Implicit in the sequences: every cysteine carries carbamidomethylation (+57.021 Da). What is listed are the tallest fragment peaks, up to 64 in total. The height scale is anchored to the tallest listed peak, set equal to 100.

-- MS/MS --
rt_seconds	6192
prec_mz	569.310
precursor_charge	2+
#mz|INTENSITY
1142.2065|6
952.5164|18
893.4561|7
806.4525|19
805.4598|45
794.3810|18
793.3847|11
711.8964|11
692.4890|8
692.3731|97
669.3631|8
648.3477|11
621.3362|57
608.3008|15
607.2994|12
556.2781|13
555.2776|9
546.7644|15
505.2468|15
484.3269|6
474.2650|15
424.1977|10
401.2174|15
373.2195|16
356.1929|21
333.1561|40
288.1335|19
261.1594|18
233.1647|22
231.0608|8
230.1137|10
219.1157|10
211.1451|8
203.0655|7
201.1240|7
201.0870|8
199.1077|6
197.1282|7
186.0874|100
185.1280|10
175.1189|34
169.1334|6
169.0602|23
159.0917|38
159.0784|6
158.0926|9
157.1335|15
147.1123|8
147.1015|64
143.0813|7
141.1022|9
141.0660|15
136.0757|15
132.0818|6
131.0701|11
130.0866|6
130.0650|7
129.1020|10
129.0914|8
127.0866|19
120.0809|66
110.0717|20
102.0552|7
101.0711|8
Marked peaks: y1 (175.12), y3 (373.22), y4 (474.27), y5 (621.34), y6 (692.37), y7 (805.46), y8 (952.52), b2 (186.09), b3 (333.16), y3-NH3 (356.19), b2-NH3 (169.06), a2 (158.09), LA-CO internal (157.13), LA internal (185.13), TP internal (199.11), FL-CO internal (233.16), FL internal (261.16), imm(F) (120.08)
Putative peptide: ANFLAFTPTR
How sure: confident
Formula: C53H80N14O14
Calculated mass: 1136.5978 Da
Matched intensity: 52%
Cleavages seen: 7 of 9
Precursor neutral mass: 1136.605 Da
Specificity: one end was not made by the enzyme
Order taken from the database: A1-N2, P8-T9

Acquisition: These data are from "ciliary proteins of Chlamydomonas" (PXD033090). The sample was obtained from Chlamydomonas reinhardtii. Recorded for this sample: strain: 21gr (CC-1690, mt+); genotype: wild type; material: cilia. For digestion, trypsin was used. MS instrument: Q Exactive HF | fragmentation: HCD.